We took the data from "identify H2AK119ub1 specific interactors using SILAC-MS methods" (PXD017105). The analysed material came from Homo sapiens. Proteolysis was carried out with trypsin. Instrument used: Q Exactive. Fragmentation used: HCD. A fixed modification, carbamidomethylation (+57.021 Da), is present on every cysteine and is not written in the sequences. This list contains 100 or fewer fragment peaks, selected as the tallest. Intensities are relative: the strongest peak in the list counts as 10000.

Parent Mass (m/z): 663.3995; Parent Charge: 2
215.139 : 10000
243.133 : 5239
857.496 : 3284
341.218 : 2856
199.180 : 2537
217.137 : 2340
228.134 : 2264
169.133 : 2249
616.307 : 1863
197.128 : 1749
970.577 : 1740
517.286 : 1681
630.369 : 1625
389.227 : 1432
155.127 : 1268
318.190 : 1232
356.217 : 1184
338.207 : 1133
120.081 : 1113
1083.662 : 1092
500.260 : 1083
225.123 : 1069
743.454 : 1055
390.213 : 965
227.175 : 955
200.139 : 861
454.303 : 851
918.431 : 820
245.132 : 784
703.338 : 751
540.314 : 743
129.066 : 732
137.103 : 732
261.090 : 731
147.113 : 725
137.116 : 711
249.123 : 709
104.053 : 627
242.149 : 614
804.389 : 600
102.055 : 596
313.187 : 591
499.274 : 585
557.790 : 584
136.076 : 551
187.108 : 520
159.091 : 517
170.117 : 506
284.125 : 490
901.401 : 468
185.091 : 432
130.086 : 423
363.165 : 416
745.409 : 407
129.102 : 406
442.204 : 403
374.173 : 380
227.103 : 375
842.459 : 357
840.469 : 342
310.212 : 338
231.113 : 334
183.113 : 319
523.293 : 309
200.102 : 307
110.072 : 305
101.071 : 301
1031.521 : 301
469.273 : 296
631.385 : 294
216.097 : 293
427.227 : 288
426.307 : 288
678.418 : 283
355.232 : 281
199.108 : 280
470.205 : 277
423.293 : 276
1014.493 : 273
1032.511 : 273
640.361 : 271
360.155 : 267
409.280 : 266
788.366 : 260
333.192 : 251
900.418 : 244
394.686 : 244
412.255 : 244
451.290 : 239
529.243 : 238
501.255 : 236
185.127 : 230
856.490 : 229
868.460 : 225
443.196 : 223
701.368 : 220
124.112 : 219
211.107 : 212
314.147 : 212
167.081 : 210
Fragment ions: 155.127: y1 +K(+8) | 318.190: y2 +Y | 389.227: y3 +A | 517.286: y4 +Q | 630.369: y5 +I | 743.454: y6 +L | 857.496: y7 +N | 970.577: y8 +I | 1083.662: y9 +L | 243.133: b2 +EI | 356.217: b3 +L | 137.116: y1-H2O | 499.274: y4-H2O | 500.260: y4-NH3 | 840.469: y7-NH3 | 225.123: b2-H2O | 338.207: b3-H2O | 451.290: b4-H2O | 678.418: b6-H2O | 102.055: a1 | 215.139: a2 | 199.180: int IL-CO | 200.102: int QA | 200.139: int IN-CO | 227.175: int IL | 228.134: int IN | 242.149: int IQ | 313.187: int IQA | 341.218: int LIN | 355.232: int LIQ | 363.165: int QAY | 454.303: int ILIN | 469.273: int NLIQ | 101.071: Imm-Q | 136.076: Imm-Y
Top candidate: EILINLIQAYK(+8)
Posterior probability: 99%
Monoisotopic mass: 1324.7846 Da | Precursor mass error: -0.1 ppm | Intensity explained: 60% | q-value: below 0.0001 | Protein: TATA box-binding protein-associated factor RNA polymerase I subunit A (TAF1A, Q15573) | Species: Homo sapiens | Measured neutral mass: 1324.784 Da | Order not shown by the fragments: E1-I2